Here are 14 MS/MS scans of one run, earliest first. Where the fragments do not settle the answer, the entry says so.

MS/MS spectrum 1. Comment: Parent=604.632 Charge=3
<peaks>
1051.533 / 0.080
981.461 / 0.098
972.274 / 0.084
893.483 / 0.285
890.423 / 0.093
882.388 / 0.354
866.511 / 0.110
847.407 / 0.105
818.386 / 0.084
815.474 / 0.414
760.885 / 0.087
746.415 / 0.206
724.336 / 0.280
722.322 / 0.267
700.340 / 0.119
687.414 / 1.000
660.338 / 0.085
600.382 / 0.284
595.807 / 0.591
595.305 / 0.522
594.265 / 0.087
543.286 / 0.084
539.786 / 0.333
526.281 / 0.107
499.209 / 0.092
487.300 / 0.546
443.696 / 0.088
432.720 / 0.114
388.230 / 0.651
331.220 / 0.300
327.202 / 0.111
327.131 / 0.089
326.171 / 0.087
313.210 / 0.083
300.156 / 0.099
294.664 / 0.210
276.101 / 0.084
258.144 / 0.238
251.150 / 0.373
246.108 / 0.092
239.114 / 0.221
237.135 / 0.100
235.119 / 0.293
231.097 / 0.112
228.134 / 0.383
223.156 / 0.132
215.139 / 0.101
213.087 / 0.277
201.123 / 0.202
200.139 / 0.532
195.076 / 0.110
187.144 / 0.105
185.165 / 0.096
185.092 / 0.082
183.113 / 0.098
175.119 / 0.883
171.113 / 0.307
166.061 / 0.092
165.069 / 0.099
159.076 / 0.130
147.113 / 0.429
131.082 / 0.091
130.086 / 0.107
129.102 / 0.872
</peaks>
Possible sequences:
  VNHN[+0.9840]GAQM[+15.9949]QQSLVGGVR (favoured)
  VN[+0.9840]HNGAQM[+15.9949]QQSLVGGVR (outside chance)
Localization is not certain.
Matched peaks (top candidate): 175.119 is y1, 388.230 is y4, 487.300 is y5, 600.382 is y6, 687.414 is y7, 815.474 is y8, 594.265 is b6, 722.322 is b7, 499.209 is b9^2, 327.202 is internal LVGG

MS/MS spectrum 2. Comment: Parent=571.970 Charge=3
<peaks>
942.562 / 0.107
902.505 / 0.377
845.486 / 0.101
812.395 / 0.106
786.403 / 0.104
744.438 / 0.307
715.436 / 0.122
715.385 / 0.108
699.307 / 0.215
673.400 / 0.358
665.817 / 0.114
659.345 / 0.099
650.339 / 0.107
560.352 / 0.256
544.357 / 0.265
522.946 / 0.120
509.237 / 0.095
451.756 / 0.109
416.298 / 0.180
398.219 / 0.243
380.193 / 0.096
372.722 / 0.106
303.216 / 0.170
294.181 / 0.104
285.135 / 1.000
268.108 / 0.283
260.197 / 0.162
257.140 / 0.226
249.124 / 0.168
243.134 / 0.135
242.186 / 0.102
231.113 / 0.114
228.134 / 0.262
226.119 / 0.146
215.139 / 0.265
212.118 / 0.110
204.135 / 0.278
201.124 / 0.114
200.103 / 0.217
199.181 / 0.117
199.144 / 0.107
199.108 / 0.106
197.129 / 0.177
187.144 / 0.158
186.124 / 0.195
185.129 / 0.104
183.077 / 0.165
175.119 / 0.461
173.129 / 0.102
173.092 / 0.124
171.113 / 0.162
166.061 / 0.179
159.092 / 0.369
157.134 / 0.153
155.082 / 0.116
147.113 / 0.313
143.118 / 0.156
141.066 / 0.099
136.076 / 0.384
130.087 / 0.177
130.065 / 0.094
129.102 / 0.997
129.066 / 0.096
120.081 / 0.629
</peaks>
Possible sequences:
  FHIEN[+0.9840]GLGTAEQIKR (probable)
Matched peaks: 175.119 is y1, 303.216 is y2, 416.298 is y3, 544.357 is y4, 673.400 is y5, 744.438 is y6, 372.722 is y6^2, 845.486 is y7, 902.505 is y8, 451.756 is y8^2, 715.385 is y13^2, 522.946 is y14^3, 285.135 is b2, 398.219 is b3, 699.307 is b6, 812.395 is b7, 257.140 is a2, 228.134 is internal GLG, 380.193 is internal HIE, 120.081 is imm(F)

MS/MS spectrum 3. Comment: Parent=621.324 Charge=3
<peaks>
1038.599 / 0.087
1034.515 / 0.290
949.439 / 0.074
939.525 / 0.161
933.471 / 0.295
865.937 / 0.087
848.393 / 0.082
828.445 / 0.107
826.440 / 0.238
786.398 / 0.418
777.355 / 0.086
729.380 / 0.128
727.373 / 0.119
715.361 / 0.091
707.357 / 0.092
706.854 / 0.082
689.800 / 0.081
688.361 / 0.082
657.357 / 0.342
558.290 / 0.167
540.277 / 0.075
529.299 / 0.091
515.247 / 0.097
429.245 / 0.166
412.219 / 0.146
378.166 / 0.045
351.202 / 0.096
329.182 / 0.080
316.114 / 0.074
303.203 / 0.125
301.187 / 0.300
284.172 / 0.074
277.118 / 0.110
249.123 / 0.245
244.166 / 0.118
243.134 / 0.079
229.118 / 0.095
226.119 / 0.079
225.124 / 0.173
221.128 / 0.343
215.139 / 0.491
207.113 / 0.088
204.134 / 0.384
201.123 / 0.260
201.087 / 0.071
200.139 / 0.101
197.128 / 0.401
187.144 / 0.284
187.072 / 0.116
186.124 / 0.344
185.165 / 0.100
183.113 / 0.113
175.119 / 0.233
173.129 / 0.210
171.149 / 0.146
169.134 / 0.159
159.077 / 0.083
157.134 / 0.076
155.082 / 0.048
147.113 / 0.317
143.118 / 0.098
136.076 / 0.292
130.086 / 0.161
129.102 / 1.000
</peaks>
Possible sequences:
  TLKEGQ[+0.9840]AVTFEVEQGPK (probable)
Matched peaks: 147.113 is y1, 244.166 is y2, 301.187 is y3, 429.245 is y4, 558.290 is y5, 657.357 is y6, 329.182 is y6^2, 786.398 is y7, 933.471 is y8, 1034.515 is y9, 215.139 is b2, 529.299 is b5, 729.380 is b7, 828.445 is b8, 129.102 is y1-18, 130.086 is y1-17, 412.219 is y4-17, 540.277 is y5-18, 197.128 is b2-18, 187.144 is a2, 316.114 is internal EGQ[+0.9840], 378.166 is internal TFE

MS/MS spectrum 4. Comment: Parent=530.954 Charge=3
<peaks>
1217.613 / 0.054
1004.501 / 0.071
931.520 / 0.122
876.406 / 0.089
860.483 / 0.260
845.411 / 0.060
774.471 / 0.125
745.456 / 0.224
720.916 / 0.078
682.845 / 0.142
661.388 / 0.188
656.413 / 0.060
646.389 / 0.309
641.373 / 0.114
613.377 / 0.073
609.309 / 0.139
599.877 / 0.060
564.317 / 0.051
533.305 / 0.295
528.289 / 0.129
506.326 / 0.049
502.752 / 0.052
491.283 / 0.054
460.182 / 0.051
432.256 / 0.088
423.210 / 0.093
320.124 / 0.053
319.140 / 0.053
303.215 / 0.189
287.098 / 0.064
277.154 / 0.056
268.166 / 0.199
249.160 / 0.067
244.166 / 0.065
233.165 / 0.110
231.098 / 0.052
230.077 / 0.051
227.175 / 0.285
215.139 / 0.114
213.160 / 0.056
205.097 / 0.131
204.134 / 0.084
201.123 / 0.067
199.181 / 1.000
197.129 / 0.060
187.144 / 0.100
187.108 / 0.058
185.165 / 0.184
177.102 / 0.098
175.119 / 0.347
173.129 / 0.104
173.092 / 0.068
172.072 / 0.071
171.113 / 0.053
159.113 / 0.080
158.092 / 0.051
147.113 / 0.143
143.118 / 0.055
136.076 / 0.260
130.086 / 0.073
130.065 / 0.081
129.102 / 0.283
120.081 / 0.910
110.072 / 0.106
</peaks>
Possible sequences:
  LLFGNN[+0.9840]ADVITEKR (uncertain)
  LLFGN[+0.9840]NADVITEKR (uncertain)
Localization is not certain.
Matched peaks (top candidate): 175.119 is y1, 303.215 is y2, 432.256 is y3, 533.305 is y4, 646.389 is y5, 745.456 is y6, 860.483 is y7, 931.520 is y8, 1217.613 is y11, 609.309 is y11^2, 682.845 is y12^2, 227.175 is b2, 158.092 is y1-17, 199.181 is a2, 172.072 is internal GN, 177.102 is internal FG-28, 185.165 is internal VI-28, 187.144 is internal IT-28, 197.129 is internal IT-18, 205.097 is internal FG, 213.160 is internal VI, 215.139 is internal IT, 230.077 is internal NN[+0.9840], 231.098 is internal TE, 287.098 is internal GNN[+0.9840], 319.140 is internal FGN, 120.081 is imm(F)

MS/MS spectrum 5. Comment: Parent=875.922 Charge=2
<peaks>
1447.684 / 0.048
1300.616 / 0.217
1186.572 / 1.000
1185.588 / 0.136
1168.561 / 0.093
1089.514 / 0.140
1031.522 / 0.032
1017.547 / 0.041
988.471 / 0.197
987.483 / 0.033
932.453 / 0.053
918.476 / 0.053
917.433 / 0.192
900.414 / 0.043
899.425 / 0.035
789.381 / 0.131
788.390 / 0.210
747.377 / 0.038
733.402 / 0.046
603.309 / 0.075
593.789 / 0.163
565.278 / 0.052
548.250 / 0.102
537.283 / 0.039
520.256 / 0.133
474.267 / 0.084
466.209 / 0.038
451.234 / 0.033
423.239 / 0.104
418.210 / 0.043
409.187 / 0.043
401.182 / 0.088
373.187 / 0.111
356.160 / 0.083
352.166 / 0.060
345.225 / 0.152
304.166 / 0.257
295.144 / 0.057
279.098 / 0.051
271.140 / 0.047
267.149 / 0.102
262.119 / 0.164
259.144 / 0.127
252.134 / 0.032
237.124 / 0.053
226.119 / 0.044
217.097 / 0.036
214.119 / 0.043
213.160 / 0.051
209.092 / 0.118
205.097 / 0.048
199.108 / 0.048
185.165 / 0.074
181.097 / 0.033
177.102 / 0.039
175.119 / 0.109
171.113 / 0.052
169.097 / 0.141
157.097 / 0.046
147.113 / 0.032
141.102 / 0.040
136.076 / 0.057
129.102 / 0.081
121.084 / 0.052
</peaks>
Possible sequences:
  VGFFNPTAQGQ[+0.9840]EEGLR (uncertain)
  VGFFNPTAQ[+0.9840]GQEEGLR (uncertain)
Localization is not certain.
Matched peaks (top candidate): 175.119 is y1, 345.225 is y3, 474.267 is y4, 603.309 is y5, 789.381 is y7, 917.433 is y8, 988.471 is y9, 1089.514 is y10, 1186.572 is y11, 593.789 is y11^2, 1300.616 is y12, 1447.684 is y13, 157.097 is b2, 304.166 is b3, 451.234 is b4, 565.278 is b5, 899.425 is y8-18, 900.414 is y8-17, 1168.561 is y11-18, 548.250 is b5-17, 129.102 is a2, 423.239 is a4, 537.283 is a5, 171.113 is internal GL, 177.102 is internal GF-28, 181.097 is internal PT-18, 199.108 is internal PT, 205.097 is internal GF, 262.119 is internal FN, 267.149 is internal FF-28, 295.144 is internal FF, 352.166 is internal GFF, 409.187 is internal FFN, 466.209 is internal GFFN

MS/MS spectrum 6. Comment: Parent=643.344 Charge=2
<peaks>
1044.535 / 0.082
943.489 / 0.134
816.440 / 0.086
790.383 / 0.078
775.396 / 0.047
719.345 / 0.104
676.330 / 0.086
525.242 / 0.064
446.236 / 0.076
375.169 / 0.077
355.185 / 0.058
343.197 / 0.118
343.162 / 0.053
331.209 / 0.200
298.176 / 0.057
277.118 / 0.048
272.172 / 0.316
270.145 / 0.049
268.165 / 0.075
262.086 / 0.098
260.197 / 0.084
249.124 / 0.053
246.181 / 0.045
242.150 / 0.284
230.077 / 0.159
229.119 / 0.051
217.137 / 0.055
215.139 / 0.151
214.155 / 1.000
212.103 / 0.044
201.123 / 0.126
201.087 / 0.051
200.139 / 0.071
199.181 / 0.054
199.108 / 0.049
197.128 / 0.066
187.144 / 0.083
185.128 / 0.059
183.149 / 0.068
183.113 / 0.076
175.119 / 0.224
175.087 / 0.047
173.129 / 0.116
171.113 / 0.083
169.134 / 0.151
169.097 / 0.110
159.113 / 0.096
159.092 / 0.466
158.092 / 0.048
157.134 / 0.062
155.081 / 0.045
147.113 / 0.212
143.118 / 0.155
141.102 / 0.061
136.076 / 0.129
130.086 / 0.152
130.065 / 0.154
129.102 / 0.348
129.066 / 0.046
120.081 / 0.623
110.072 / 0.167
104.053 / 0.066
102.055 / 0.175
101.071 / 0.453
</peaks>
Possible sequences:
  [+57.0215]-AITPAVWDDLK (probable)
Matched peaks: 147.113 is y1, 260.197 is y2, 676.330 is y5, 775.396 is y6, 943.489 is y8, 1044.535 is y9, 129.066 is b1, 242.150 is b2, 343.197 is b3, 129.102 is y1-18, 130.086 is y1-17, 101.071 is a1, 214.155 is a2, 268.165 is internal PAV, 270.145 is internal TPA, 159.092 is imm(W)

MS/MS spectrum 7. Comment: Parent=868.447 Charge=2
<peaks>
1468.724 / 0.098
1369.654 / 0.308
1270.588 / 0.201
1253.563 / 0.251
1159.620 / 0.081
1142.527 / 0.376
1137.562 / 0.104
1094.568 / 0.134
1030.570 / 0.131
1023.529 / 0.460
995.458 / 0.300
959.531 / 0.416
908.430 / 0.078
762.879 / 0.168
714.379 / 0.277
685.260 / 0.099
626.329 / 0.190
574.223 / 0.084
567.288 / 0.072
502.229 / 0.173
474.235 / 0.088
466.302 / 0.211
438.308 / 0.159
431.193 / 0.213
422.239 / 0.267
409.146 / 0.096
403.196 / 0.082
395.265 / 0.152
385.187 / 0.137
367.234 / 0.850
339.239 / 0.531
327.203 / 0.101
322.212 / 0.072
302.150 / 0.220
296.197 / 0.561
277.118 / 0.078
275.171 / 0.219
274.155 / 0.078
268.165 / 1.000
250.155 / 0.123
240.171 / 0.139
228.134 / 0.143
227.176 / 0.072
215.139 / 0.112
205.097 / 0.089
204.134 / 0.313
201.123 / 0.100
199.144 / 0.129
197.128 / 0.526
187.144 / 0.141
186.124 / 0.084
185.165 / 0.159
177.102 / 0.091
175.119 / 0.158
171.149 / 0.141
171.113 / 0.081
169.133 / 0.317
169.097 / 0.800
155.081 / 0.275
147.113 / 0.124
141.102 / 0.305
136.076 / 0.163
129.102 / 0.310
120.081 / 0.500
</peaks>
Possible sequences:
  APVVVQFSN[-17.0265]GGAGFFAGK (favoured)
Matched peaks: 147.113 is y1, 204.134 is y2, 275.171 is y3, 422.239 is y4, 626.329 is y6, 908.430 is y10, 995.458 is y11, 1142.527 is y12, 1270.588 is y13, 1369.654 is y14, 1468.724 is y15, 169.097 is b2, 268.165 is b3, 367.234 is b4, 466.302 is b5, 129.102 is y1-18, 186.124 is y2-18, 1253.563 is y13-17, 250.155 is b3-18, 141.102 is a2, 240.171 is a3, 339.239 is a4, 438.308 is a5, 169.133 is internal PV-28, 171.149 is internal VV-28, 177.102 is internal GF-28, 197.128 is internal PV, 199.144 is internal VV, 205.097 is internal GF, 228.134 is internal VQ, 296.197 is internal PVV, 327.203 is internal VVQ, 395.265 is internal PVVV, 120.081 is imm(F)

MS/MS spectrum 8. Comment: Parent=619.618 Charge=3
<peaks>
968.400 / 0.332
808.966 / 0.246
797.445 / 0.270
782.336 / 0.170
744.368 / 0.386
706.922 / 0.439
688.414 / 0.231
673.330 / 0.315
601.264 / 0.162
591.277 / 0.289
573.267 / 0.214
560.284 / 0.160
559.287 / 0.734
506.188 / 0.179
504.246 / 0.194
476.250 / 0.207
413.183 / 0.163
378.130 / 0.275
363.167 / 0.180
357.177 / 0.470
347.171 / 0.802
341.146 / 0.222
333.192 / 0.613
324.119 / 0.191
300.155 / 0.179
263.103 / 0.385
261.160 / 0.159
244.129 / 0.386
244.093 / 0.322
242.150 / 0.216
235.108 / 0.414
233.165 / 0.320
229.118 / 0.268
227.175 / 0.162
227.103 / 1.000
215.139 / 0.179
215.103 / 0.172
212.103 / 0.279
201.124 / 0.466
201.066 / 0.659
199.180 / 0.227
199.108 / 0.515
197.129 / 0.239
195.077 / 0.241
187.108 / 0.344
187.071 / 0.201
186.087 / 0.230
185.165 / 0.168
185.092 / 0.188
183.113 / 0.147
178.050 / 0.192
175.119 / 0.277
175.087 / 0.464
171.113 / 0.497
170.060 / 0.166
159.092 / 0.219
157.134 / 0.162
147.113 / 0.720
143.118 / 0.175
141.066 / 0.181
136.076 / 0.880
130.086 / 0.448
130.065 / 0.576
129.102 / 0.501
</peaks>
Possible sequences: no confident match

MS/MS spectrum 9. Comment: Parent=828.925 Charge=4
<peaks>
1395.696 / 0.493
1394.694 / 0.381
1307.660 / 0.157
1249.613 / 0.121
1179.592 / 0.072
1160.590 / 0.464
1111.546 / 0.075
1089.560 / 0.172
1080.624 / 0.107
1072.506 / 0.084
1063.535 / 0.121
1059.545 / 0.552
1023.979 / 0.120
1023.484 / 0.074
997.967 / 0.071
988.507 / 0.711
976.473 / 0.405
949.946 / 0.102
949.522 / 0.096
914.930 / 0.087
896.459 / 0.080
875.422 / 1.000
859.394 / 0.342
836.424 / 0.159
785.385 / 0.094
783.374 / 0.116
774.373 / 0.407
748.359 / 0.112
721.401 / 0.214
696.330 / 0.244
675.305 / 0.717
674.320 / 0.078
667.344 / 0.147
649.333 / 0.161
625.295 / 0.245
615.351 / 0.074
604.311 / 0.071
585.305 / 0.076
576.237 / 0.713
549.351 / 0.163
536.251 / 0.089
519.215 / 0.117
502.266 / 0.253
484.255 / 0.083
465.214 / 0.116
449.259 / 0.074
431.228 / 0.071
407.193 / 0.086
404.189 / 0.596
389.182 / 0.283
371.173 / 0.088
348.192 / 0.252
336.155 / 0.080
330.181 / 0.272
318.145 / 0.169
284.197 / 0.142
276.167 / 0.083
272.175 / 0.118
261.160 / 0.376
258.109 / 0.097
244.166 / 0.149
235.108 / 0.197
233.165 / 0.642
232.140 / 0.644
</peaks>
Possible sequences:
  LGIVKPWNATWFASSQEFADNLDGDFKVR via the M+1 peak (probable)
Matched peaks: 549.351 is y4, 721.401 is y6, 836.424 is y7, 949.522 is y8, 1063.535 is y9, 1249.613 is y11, 949.946 is y17^2, 1023.484 is y18^2, 284.197 is b3, 1080.624 is b10, 1160.590 is y10-18, 1023.979 is y18^2 M+1

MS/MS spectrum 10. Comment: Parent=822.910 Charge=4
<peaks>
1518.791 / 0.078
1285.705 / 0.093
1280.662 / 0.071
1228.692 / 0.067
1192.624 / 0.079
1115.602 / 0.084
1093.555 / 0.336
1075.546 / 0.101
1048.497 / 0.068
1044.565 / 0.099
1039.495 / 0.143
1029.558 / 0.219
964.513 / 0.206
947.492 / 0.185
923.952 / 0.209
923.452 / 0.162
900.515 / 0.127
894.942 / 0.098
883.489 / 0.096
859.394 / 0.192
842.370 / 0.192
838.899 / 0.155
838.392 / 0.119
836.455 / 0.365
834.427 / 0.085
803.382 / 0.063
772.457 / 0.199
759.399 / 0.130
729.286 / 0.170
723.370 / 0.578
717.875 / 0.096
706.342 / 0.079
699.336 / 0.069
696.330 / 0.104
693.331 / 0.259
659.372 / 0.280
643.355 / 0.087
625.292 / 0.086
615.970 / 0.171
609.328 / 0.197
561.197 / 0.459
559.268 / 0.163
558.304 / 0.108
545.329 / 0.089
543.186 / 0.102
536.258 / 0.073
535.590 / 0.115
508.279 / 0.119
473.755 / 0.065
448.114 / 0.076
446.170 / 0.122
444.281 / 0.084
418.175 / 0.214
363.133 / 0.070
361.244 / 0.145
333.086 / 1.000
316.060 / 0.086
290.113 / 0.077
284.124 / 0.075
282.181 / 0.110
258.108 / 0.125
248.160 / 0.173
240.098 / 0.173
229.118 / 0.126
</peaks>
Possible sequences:
  C[+57.0215]GDIDPAIIFHLHDALGYSVEQINTM[+15.9949]LTK via the M+1 peak (secure)
Matched peaks: 248.160 is y2, 361.244 is y3, 508.279 is y4, 609.328 is y5, 723.370 is y6, 836.455 is y7, 964.513 is y8, 1093.555 is y9, 1192.624 is y10, 333.086 is b3, 446.170 is b4, 561.197 is b5, 729.286 is b7, 842.370 is b8, 535.590 is b14^3, 838.392 is b15^2, 559.268 is b15^3, 894.942 is b16^2, 923.452 is b17^2, 615.970 is b17^3, 1048.497 is b19^2, 699.336 is b19^3, 444.281 is y4-64, 545.329 is y5-64, 659.372 is y6-64, 706.342 is y6-17, 772.457 is y7-64, 900.515 is y8-64, 947.492 is y8-17, 473.755 is y8-18^2, 1029.558 is y9-64, 1075.546 is y9-18, 543.186 is b5-18, 1039.495 is b19-18^2, 418.175 is a4, 229.118 is internal DI, 240.098 is internal EQ-18, 258.108 is internal EQ, 282.181 is internal PAI, 284.124 is internal DPA, 363.133 is internal NTM[+15.9949], 838.899 is b15^2 M+1, 923.952 is b17^2 M+1

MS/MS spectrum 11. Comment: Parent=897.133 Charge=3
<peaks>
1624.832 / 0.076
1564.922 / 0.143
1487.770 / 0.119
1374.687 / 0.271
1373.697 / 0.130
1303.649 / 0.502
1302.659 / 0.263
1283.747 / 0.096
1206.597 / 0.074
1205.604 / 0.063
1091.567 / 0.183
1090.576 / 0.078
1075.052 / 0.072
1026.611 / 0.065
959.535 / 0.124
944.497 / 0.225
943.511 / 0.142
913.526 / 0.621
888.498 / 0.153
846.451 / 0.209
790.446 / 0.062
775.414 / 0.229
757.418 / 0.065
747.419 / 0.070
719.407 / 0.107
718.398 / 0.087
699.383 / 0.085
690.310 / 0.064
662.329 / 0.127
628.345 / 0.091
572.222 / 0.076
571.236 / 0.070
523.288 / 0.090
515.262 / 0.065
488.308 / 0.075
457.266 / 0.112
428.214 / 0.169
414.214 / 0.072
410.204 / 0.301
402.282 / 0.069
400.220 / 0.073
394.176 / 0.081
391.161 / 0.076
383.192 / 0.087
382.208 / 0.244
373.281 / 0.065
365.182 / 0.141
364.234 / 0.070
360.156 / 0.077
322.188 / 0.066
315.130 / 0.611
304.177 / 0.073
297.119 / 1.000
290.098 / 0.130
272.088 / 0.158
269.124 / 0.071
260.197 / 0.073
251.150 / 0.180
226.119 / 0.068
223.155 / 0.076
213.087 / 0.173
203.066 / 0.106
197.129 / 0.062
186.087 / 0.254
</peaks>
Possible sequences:
  EGQILFTYLHLAPDFPQ[+0.9840]TEDLIK (probable)
Matched peaks: 260.197 is y2, 373.281 is y3, 488.308 is y4, 718.398 is y6, 944.497 is y8, 1091.567 is y9, 1206.597 is y10, 1303.649 is y11, 1374.687 is y12, 1487.770 is y13, 1624.832 is y14, 1075.052 is y18^2, 315.130 is b3, 428.214 is b4, 297.119 is b3-18, 410.204 is b4-18, 523.288 is b5-18, 400.220 is a4, 186.087 is internal GQ, 213.087 is internal PD, 223.155 is internal LH-28, 251.150 is internal LH, 322.188 is internal HLA, 360.156 is internal PDF, 364.234 is internal LHL, 414.214 is internal YLH, 515.262 is internal TYLH, 572.222 is internal PQ[+0.9840]TED

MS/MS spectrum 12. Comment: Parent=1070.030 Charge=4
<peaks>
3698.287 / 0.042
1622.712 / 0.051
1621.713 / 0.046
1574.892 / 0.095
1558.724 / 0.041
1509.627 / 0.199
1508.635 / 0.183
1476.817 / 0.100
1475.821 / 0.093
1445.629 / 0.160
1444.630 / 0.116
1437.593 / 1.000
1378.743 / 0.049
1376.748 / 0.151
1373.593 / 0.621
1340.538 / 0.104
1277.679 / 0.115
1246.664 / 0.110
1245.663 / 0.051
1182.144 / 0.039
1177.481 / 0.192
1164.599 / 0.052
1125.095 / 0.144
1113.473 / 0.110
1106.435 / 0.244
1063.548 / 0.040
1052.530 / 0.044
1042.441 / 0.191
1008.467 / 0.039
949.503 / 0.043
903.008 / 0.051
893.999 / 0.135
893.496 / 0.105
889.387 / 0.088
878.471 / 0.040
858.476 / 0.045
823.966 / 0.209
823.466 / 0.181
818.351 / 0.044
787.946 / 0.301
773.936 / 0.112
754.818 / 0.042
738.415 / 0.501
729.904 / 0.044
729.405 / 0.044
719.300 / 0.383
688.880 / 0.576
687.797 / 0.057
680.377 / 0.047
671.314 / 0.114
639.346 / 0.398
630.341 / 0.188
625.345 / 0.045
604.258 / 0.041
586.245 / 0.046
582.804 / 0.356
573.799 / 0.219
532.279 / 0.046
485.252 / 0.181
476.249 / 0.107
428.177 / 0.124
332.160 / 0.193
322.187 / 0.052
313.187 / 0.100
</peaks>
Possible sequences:
  KLEEHGALANTIVVVASASESAALQYLAPYAGC[+57.0215]AM[+15.9949]GEYFR via the M+3 peak (secure)
Matched peaks: 322.187 is y2, 485.252 is y3, 671.314 is y5, 818.351 is y6, 889.387 is y7, 1106.435 is y9, 1177.481 is y10, 1340.538 is y11, 1437.593 is y12, 719.300 is y12^2, 1508.635 is y13, 754.818 is y13^2, 1621.713 is y14, 878.471 is b8, 949.503 is b9, 1063.548 is b10, 532.279 is b10^2, 1164.599 is b11, 582.804 is b11^2, 1277.679 is b12, 639.346 is b12^2, 1376.748 is b13, 688.880 is b13^2, 1475.821 is b14, 738.415 is b14^2, 1574.892 is b15, 787.946 is b15^2, 823.466 is b16^2, 1125.095 is b23^2, 1245.663 is b25^2, 1042.441 is y9-64, 1113.473 is y10-64, 1373.593 is y12-64, 1444.630 is y13-64, 573.799 is b11-18^2, 630.341 is b12-18^2, 729.405 is b14-18^2, 729.904 is b14-17^2, 858.476 is b17-17^2, 893.496 is b18-18^2, 313.187 is internal ALQ, 332.160 is internal APY, 476.249 is internal ALQY, 823.966 is b16^2 M+1, 893.999 is b18-18^2 M+1, 1445.629 is y13-64 M+1, 1476.817 is b14 M+1, 1509.627 is y13 M+1, 1622.712 is y14 M+1

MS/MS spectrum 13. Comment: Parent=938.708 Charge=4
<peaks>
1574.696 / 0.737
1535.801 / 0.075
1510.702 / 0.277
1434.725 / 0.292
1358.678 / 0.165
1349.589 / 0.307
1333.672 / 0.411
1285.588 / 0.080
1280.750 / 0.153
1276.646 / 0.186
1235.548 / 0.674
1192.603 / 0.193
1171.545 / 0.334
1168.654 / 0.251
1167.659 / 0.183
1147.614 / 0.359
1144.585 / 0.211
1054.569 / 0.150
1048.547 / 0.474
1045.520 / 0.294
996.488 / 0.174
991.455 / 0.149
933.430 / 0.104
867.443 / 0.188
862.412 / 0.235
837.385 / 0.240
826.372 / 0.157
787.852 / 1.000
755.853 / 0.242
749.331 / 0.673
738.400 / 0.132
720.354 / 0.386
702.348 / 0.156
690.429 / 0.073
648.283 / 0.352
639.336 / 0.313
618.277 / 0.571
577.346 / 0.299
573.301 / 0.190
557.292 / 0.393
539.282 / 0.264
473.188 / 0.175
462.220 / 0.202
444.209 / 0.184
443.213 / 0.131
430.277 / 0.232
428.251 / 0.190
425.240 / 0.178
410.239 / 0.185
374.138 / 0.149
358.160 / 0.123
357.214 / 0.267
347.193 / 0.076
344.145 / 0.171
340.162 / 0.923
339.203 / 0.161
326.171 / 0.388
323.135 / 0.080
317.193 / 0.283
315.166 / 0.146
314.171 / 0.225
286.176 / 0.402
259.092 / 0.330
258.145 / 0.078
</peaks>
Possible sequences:
  TALAAEYPDLVVDVEEITFVPQNPM[+15.9949]EITGEDAEK via the M+2 peak (secure)
Matched peaks: 347.193 is y3, 462.220 is y4, 648.283 is y6, 749.331 is y7, 862.412 is y8, 991.455 is y9, 1235.548 is y11, 618.277 is y11^2, 1349.589 is y12, 1574.696 is y14, 787.852 is y14^2, 837.385 is y15^2, 286.176 is b3, 357.214 is b4, 428.251 is b5, 557.292 is b6, 720.354 is b7, 1045.520 is b10, 1144.585 is b11, 1358.678 is b13, 258.145 is y2-18, 444.209 is y4-18, 1171.545 is y11-64, 1285.588 is y12-64, 1510.702 is y14-64, 755.853 is y14-64^2, 339.203 is b4-18, 410.239 is b5-18, 539.282 is b6-18, 702.348 is b7-18, 259.092 is internal EE, 314.171 is internal VVD, 326.171 is internal PDL, 340.162 is internal PQN, 344.145 is internal DVE, 358.160 is internal VEE, 374.138 is internal PM[+15.9949]E, 425.240 is internal PDLV, 443.213 is internal VDVE, 473.188 is internal DVEE, 639.336 is internal PDLVVD

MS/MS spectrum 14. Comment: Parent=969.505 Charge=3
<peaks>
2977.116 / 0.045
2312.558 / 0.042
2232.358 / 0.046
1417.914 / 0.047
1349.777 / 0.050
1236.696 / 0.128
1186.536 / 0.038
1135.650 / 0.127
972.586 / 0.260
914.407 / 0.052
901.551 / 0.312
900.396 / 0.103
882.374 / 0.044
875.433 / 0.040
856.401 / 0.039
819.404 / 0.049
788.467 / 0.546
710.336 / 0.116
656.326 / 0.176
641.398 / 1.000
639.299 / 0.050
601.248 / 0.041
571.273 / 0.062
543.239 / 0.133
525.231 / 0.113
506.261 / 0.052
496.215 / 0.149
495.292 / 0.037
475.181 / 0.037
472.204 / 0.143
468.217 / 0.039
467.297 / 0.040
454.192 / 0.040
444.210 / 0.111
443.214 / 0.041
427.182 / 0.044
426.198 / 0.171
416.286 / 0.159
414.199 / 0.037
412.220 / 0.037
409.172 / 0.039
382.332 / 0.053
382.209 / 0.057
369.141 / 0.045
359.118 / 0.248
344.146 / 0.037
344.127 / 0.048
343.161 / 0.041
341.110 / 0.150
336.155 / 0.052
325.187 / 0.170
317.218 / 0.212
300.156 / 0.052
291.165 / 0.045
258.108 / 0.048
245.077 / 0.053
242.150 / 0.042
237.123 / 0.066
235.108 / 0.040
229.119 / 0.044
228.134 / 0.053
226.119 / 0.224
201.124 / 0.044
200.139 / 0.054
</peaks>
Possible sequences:
  EDNIALAEEQIDDVLTYALFPQVGLK via the M+2 peak (secure)
Matched peaks: 317.218 is y3, 416.286 is y4, 641.398 is y6, 788.467 is y7, 901.551 is y8, 972.586 is y9, 1135.650 is y10, 1236.696 is y11, 1349.777 is y12, 245.077 is b2, 359.118 is b3, 472.204 is b4, 543.239 is b5, 656.326 is b6, 856.401 is b8, 341.110 is b3-18, 454.192 is b4-18, 525.231 is b5-18, 639.299 is b6-17, 710.336 is b7-17, 444.210 is a4, 200.139 is internal NI-28, 201.124 is internal ID-28, 226.119 is internal PQ, 228.134 is internal NI, 229.119 is internal ID, 235.108 is internal YA, 242.150 is internal QI, 258.108 is internal EQ, 325.187 is internal PQV, 336.155 is internal TYA, 343.161 is internal DNI, 344.146 is internal IDD, 382.209 is internal PQVG, 414.199 is internal DNIA, 443.214 is internal LAEE, 495.292 is internal PQVGL

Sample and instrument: The sample was obtained from Aliivibrio salmonicida LFI1238. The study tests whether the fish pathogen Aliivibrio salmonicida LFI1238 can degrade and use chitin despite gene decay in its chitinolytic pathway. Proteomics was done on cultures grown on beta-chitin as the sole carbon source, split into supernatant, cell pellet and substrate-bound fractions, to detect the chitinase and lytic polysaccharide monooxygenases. Cultures in minimal medium with 1% beta-chitin harvested at mid-exponential phase; supernatant, pellet and chitin-bound fractions; BugBuster lysis, TCA precipitation, short SDS-gel cleanup, in-gel trypsin digestion, C18 ZipTip; label-free LC-MS/MS on Q Exactive. Experimental condition: strain: LFI1238; medium: minimal medium with 1% beta-chitin as sole carbon source; time: mid-exponential phase. Proteolytic enzyme: trypsin. The fragmentation method was HCD, and the measurements were made on Q Exactive.